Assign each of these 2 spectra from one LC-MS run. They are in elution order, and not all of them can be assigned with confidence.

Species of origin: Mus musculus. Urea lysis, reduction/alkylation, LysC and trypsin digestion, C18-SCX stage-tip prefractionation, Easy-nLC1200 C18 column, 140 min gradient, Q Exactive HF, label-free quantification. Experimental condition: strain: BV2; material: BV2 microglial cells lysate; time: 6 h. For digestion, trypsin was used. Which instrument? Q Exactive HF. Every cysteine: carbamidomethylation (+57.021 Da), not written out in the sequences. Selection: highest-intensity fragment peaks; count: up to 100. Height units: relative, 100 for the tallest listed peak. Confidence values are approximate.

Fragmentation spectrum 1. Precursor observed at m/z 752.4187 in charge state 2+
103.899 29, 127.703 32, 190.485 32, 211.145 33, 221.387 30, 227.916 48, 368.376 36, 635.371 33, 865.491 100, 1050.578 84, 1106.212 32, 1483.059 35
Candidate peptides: none found
Measured neutral mass: 1502.823 Da

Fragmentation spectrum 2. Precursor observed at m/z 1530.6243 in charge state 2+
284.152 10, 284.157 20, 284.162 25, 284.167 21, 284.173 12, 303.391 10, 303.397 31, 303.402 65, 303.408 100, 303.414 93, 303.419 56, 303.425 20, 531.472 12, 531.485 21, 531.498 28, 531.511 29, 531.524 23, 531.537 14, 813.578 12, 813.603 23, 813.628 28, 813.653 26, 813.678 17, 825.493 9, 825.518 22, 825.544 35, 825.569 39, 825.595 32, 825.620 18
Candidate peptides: none found
Measured neutral mass: 3059.234 Da